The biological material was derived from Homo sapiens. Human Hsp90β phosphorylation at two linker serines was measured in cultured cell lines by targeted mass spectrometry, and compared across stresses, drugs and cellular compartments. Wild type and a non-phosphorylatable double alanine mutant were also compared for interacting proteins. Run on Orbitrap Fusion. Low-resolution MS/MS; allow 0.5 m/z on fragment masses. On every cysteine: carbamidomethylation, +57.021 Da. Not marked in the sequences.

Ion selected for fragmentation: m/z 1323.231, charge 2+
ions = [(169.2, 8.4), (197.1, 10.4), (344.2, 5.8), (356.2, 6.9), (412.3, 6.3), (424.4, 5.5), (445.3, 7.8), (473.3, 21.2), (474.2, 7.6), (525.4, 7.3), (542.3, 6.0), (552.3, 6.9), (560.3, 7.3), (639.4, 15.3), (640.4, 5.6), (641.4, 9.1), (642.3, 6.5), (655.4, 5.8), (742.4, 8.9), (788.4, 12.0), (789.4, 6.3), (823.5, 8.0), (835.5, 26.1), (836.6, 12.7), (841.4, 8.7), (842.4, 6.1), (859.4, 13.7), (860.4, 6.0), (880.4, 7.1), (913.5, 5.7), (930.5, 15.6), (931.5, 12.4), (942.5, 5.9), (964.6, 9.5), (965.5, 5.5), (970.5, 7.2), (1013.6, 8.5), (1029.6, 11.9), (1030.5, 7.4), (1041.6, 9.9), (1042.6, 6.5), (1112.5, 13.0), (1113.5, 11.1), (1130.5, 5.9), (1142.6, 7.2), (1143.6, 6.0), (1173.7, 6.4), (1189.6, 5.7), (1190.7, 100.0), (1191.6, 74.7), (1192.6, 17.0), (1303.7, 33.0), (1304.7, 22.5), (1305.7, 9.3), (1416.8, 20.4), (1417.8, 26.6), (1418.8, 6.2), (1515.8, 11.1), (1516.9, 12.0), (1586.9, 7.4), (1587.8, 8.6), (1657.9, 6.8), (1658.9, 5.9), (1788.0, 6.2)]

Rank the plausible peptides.
TVPVFESVEAAVLLPEEPVSQLGVK[Label:13C(6)15N(2)]
Confidence: secure, 99%

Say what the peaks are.
424.4 y_4
552.3 y_5
639.4 y_6
640.4 y_6 M+1
655.4 b_6-H2O
742.4 b_7-H2O
835.5 y_8
836.6 y_8 M+1
841.4 b_8-H2O
859.4 b_8
860.4 b_8 M+1
964.6 y_9
965.5 y_9 M+1
970.5 b_9-H2O
1041.6 b_10-H2O
1042.6 b_10-H2O M+1
1112.5 b_11-H2O
1113.5 b_11-H2O M+1
1130.5 b_11
1173.7 y_11-NH3
1190.7 y_11
1191.6 y_11 M+1
1303.7 y_12
1304.7 y_12 M+1
1416.8 y_13
1515.8 y_14
1516.9 y_14 M+1
1586.9 y_15
1587.8 y_15 M+1
1657.9 y_16
1658.9 y_16 M+1

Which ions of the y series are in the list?
y4, y5, y6, y8, y9, y11, y12, y13, y14, y15 and y16.

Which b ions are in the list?
b8 and b11.

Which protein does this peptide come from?
Transducin beta-like protein 3 (TBL3, Q12788), residues 232 to 256.

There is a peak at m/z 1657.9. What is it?
The ion at m/z 1657.9 is y_16, corresponding to the last 16 residues (AAVLLPEEPVSQLGVK), charge 1+.